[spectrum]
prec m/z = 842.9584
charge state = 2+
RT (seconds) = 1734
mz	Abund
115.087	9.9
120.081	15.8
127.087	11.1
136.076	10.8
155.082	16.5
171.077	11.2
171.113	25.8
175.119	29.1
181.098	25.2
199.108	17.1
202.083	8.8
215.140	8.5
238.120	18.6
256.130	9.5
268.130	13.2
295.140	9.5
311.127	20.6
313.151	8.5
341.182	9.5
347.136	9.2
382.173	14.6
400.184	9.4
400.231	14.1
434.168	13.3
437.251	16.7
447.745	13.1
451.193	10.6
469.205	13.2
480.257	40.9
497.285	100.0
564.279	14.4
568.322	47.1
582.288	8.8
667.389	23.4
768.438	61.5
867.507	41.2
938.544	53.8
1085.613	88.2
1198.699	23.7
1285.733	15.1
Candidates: {"SGGPTSLFAVTVAPPGAR": "very strong, 99%"}
Formula: C75H121N21O23 | Matched intensity: 81% | Taxon: Equus caballus
Identified fragments: y1 at 175.119; y4 at 400.231; y5 at 497.285; y6 at 568.322; y7 at 667.389; y8 at 768.438; y9 at 867.507; y10 at 938.544; y11 at 1085.613; y12 at 1198.699; y13 at 1285.733; b3 at 202.083; b5 at 400.184; y5-17 at 480.257; b5-18 at 382.173; b6-18 at 469.205; b7-18 at 582.288; internal-GP-28 at 127.087; internal-GP at 155.082; internal-AV at 171.113; internal-PT-18 at 181.098; internal-PT at 199.108; internal-GPT-18 at 238.120; internal-GPT at 256.130; internal-GGPT at 313.151; Imm-F at 120.081

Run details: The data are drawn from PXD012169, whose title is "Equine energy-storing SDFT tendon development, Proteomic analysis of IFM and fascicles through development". The sample was obtained from Equus caballus. Sample conditions: material: superficial digital flexor tendon interfascicular matrix; time: 0 days (not weight-bearing). The protein sample was treated with trypsin for digestion. MS used: Q Exactive.